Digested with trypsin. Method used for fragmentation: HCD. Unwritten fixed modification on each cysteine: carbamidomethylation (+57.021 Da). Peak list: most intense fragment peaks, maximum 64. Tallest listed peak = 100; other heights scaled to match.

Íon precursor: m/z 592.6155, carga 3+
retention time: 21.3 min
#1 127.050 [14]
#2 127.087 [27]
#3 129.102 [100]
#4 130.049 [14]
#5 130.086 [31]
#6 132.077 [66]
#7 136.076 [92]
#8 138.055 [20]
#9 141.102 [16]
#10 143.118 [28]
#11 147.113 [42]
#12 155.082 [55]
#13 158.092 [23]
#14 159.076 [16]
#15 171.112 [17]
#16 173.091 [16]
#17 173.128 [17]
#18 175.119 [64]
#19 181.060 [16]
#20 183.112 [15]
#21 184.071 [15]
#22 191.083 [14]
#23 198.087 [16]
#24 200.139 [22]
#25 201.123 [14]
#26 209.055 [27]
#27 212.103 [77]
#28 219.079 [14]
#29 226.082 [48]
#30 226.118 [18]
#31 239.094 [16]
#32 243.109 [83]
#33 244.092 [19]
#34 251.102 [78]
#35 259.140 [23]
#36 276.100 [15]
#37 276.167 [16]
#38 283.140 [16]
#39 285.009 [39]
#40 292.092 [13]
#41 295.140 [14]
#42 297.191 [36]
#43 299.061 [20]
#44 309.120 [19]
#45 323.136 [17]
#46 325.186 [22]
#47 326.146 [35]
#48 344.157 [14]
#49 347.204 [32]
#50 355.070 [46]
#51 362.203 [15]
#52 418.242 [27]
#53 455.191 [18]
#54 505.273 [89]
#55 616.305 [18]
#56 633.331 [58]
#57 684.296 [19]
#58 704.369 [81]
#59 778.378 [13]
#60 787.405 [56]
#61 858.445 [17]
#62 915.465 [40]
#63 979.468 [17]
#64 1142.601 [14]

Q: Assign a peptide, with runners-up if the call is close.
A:
  NQTEPGGLGAM[Oxidation]AQSAATR, probability 99%

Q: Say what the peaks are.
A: 158.092 -> y1-NH3; 175.119 -> y1; 212.103 -> int. PGG; 226.082 -> b2-NH3; 243.109 -> b2; 259.140 -> y2-NH3; 276.100 -> int. GAM[Oxidation]; 276.167 -> y2; 325.186 -> int. PGGL; 326.146 -> b3-H2O; 344.157 -> b3; 347.204 -> y3; 418.242 -> y4; 455.191 -> b4-H2O; 505.273 -> y5; 616.305 -> y6-NH3; 633.331 -> y6; 684.296 -> b7; 704.369 -> y7; 787.405 -> y8-CH4SO; 858.445 -> y9-CH4SO; 915.465 -> y10-CH4SO; 979.468 -> y10

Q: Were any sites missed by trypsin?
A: No missed sites.